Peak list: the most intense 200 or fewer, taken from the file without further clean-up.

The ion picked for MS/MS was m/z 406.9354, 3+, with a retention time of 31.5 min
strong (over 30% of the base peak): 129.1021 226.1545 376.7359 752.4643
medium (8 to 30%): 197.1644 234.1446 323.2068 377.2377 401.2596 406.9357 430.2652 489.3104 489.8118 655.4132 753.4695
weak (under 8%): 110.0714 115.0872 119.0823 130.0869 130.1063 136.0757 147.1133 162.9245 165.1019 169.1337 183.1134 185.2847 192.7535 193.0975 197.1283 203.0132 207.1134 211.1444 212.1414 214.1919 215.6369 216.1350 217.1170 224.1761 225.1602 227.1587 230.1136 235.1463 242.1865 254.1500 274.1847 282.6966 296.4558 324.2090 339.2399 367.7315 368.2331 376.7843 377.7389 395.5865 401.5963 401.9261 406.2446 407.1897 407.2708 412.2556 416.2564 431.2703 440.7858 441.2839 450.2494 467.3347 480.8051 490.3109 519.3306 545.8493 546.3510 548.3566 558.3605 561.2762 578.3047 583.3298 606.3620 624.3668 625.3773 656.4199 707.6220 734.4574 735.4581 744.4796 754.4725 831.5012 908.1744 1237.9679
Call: KLPKPPKPVSK (99%)
Monoisotopic mass: 1217.7860 Da; Precursor mass error: -1.3 ppm; Matched intensity: 89%; Cleavages seen: 9 of 10; Source protein: HLA class II histocompatibility antigen gamma chain (CD74, P04233); Protein positions: 96-106; Precursor neutral mass: 1217.784 Da
Annotation: y1-H2O at 129.1021, y7 at 752.4643, internal PK at 226.1545, y7++ at 376.7359, y7 iso1 at 753.4695, y4 at 430.2652, internal PKP at 323.2068, y9++ at 489.3104, parent-NH3+++ at 401.2596, y6 at 655.4132, y7++ iso1 at 377.2377, y2 at 234.1446, y9++ iso1 at 489.8118, parent+++ at 406.9357, y10++ at 545.8493, y1 at 147.1133, b2-NH3 at 225.1602, parent+++ iso1 at 407.2708, y7 iso2 at 754.4725, b2 at 242.1865, y4 iso1 at 431.2703, b2-H2O at 224.1761, parent-NH3+++ iso1 at 401.5963, internal PKPPK at 548.3566, y1-H2O iso1 at 130.1063, y7-H2O++ at 367.7315, y7-H2O at 734.4574, y10++ iso1 at 546.3510, y1-NH3 at 130.0869, y8++ at 440.7858, y7-H2O iso1 at 735.4581, y6 iso1 at 656.4199, internal PPKPVS at 606.3620, internal PK iso1 at 227.1587, y5 at 558.3605, internal PPKPV at 519.3306, b3 at 339.2399, internal PV-CO at 169.1337, y4++ at 215.6369, y2-H2O at 216.1350, internal PKP iso1 at 324.2090, y7-H2O++ iso1 at 368.2331, b5-NH3++ at 274.1847, y9++ iso2 at 490.3109, y8++ iso1 at 441.2839, b5++ at 282.6966, internal LP at 211.1444, internal PV at 197.1283, y4-H2O at 412.2556, b4 at 467.3347, y7++ iso2 at 377.7389, y2 iso1 at 235.1463, a2 at 214.1919, y2-NH3 at 217.1170

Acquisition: The analysed material came from Homo sapiens. Fragmentation by HCD.